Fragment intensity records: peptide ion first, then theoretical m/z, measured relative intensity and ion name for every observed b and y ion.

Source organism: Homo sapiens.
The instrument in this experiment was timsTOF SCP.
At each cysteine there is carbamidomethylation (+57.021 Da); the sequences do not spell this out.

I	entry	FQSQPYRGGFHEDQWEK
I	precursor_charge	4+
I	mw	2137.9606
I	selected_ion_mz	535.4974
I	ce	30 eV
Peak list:
mz 276.134 intens 506 b2+
mz 276.155 intens 999 y2+
mz 462.235 intens 445 y3+
mz 486.215 intens 972 y7++
mz 559.749 intens 561 y8++
mz 590.293 intens 828 y4+
mz 653.310 intens 862 b11++
mz 694.821 intens 609 y11++
mz 705.320 intens 807 y5+
mz 775.345 intens 630 b13++
mz 776.352 intens 513 y12++
mz 824.879 intens 890 y13++
mz 834.363 intens 712 y6+
mz 839.374 intens 705 b14++
mz 971.422 intens 540 y7+

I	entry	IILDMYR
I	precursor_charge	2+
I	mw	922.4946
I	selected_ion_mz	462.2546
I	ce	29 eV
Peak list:
mz 338.182 intens 220 y2+
mz 455.286 intens 124 b4+
mz 469.223 intens 839 y3+
mz 584.250 intens 567 y4+
mz 697.334 intens 999 y5+
mz 810.418 intens 468 y6+

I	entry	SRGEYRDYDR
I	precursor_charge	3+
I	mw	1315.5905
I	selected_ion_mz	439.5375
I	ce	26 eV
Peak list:
mz 227.108 intens 576 y3++
mz 290.146 intens 523 y2+
mz 362.672 intens 814 y5++
mz 375.188 intens 999 b6++
mz 430.204 intens 476 b4+
mz 432.702 intens 407 b7++
mz 444.204 intens 666 y6++
mz 453.209 intens 365 y3+
mz 514.233 intens 645 b8++
mz 537.236 intens 988 y8++
mz 568.236 intens 211 y4+
mz 571.747 intens 703 b9++
mz 593.268 intens 444 b5+
mz 615.286 intens 280 y9++

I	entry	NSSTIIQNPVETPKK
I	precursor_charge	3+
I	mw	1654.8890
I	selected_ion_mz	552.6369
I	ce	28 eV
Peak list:
mz 372.261 intens 645 y3+
mz 390.162 intens 708 b4+
mz 473.308 intens 500 y4+
mz 503.246 intens 694 b5+
mz 520.790 intens 611 y9++
mz 577.332 intens 583 y10++
mz 602.351 intens 160 y5+
mz 616.330 intens 784 b6+
mz 633.874 intens 479 y11++
mz 684.398 intens 562 y12++
mz 701.419 intens 583 y6+
mz 727.914 intens 999 y13++
mz 744.389 intens 444 b7+
mz 771.430 intens 708 y14++
mz 798.472 intens 513 y7+
mz 858.432 intens 548 b8+
mz 912.515 intens 354 y8+
mz 1040.573 intens 132 y9+
mz 1153.658 intens 430 y10+

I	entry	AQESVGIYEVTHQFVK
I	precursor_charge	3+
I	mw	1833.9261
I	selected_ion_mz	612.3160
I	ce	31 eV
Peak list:
mz 200.103 intens 708 b2+
mz 329.146 intens 555 b3+
mz 393.250 intens 534 y3+
mz 416.178 intens 347 b4+
mz 429.745 intens 354 y7++
mz 494.267 intens 763 y8++
mz 572.267 intens 534 b6+
mz 575.798 intens 243 y9++
mz 632.340 intens 500 y10++
mz 658.367 intens 222 y5+
mz 660.851 intens 611 y11++
mz 710.385 intens 666 y12++
mz 753.901 intens 451 y13++
mz 759.415 intens 520 y6+
mz 818.422 intens 999 y14++
mz 844.918 intens 611 b15++
mz 858.483 intens 513 y7+
mz 987.526 intens 506 y8+
mz 1150.589 intens 361 y9+
mz 1320.695 intens 389 y11+

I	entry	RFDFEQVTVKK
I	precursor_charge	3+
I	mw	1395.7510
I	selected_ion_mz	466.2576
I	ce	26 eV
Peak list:
mz 351.729 intens 636 y6++
mz 374.276 intens 363 y3+
mz 412.190 intens 999 b6++
mz 419.204 intens 795 b3+
mz 475.324 intens 484 y4+
mz 566.272 intens 431 b4+
mz 574.392 intens 659 y5+
mz 695.315 intens 681 b5+
mz 702.451 intens 257 y6+
mz 823.373 intens 68 b6+
mz 922.442 intens 553 b7+

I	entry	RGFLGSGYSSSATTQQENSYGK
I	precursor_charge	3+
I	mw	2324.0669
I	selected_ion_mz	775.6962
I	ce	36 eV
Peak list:
mz 454.230 intens 789 y4+
mz 618.336 intens 463 b6+
mz 675.357 intens 442 b7+
mz 697.315 intens 702 y6+
mz 838.421 intens 427 b8+
mz 979.946 intens 999 b19++

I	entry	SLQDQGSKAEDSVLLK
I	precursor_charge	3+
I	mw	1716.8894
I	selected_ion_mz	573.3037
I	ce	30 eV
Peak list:
mz 373.281 intens 805 y3+
mz 559.381 intens 650 y5+
mz 573.822 intens 979 y11++
mz 637.851 intens 970 y12++
mz 695.365 intens 815 y13++
mz 716.321 intens 699 b7+
mz 759.394 intens 999 y14++
mz 786.399 intens 630 b15++
mz 803.451 intens 815 y7+
mz 874.488 intens 941 y8+
mz 915.453 intens 320 b9+

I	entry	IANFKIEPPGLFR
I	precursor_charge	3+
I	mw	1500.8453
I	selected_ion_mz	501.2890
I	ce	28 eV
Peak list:
mz 295.176 intens 639 y5++
mz 299.171 intens 601 b3+
mz 322.187 intens 511 y2+
mz 343.703 intens 173 y6++
mz 435.271 intens 240 y3+
mz 492.293 intens 691 y4+
mz 528.814 intens 811 y9++
mz 574.335 intens 533 b5+
mz 589.346 intens 999 y5+
mz 602.348 intens 481 y10++
mz 659.369 intens 781 y11++
mz 686.398 intens 661 y6+
mz 687.419 intens 849 b6+
mz 694.888 intens 796 y12++
mz 815.441 intens 946 y7+
mz 816.461 intens 661 b7+
mz 913.514 intens 390 b8+
mz 928.525 intens 526 y8+
mz 1056.620 intens 270 y9+